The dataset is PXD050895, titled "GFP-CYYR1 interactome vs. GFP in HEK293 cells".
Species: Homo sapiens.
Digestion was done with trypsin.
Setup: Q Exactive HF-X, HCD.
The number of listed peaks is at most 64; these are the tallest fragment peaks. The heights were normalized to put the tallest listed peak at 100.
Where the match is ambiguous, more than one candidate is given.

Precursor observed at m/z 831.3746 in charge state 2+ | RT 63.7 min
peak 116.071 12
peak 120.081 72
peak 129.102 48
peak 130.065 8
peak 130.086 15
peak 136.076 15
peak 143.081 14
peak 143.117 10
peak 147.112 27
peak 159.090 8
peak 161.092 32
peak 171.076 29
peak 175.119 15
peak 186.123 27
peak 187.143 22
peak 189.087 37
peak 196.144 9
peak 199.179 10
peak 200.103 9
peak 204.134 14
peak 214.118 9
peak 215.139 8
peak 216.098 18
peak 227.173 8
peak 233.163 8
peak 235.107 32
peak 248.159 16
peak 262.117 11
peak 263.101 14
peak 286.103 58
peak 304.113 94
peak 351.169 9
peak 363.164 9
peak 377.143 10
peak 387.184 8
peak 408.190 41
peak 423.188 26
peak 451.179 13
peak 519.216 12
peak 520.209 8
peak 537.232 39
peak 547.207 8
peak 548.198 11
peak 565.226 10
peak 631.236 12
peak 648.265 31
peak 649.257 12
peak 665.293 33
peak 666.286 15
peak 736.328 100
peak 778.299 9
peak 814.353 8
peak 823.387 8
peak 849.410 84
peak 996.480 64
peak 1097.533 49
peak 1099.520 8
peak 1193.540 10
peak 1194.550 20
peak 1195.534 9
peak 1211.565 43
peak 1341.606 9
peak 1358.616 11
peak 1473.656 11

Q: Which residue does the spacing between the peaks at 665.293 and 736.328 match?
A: Between the peaks lies a gap of 71.035, matching alanine (A), for which the residue mass is 71.037.

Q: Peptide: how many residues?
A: The peptide is 15 residues long.

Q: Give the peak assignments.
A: F immonium = 120.081, y1-H2O = 129.102, y1-NH3 = 130.086, y1 = 147.112, a2 = 161.092, b2-H2O = 171.076, b2 = 189.087, internal AQ = 200.103, internal NT = 216.098, internal DF-CO = 235.107, y2 = 248.159, internal FN = 262.117, internal DF = 263.101, b3-H2O = 286.103, b3 = 304.113, y3 = 351.169, internal FNT = 363.164, internal DFN = 377.143, y4 = 408.190, a4 = 423.188, b4 = 451.179, y5-H2O = 519.216, y5-NH3 = 520.209, y5 = 537.232, b5-H2O = 547.207, b5-NH3 = 548.198, b5 = 565.226, b6-H2O = 648.265, y6 = 665.293, y7 = 736.328, y8 = 849.410, y9 = 996.480, y10 = 1097.533, y11-NH3 = 1194.550, y11 = 1211.565, y12-NH3 = 1341.606, y13 = 1473.656

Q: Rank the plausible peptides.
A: TSDFNTFLAQEGCTK 99%